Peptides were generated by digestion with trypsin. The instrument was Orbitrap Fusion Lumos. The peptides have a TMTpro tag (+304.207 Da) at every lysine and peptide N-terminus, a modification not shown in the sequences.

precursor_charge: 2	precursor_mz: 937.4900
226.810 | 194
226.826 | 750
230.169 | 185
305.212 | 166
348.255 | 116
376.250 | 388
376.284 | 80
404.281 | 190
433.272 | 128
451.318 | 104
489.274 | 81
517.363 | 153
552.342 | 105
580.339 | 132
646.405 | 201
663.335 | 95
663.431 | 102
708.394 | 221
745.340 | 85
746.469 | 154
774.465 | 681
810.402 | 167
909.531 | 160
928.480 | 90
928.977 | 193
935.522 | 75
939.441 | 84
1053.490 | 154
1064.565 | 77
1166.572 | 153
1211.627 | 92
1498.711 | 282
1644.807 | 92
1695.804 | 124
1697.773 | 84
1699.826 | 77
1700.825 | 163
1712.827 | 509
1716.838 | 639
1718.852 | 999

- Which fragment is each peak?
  [(489.274, "y5+"), (663.335, "y7+"), (810.402, "y8+"), (939.441, "y9+"), (1053.490, "y10+"), (1166.572, "y11+"), (1498.711, "y14+"), (376.250, "b1+"), (433.272, "b2+"), (580.339, "b3+"), (708.394, "b4+"), (935.522, "b6+"), (1064.565, "b7+"), (1211.627, "b8+"), (1699.826, "b14+"), (348.255, "a1+"), (552.342, "a3+"), (928.480, "precursor-H2O++"), (928.977, "precursor-NH3++"), (305.212, "tag ion")]

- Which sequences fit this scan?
  AGFQLNEFSSSGLGR, probability 0.99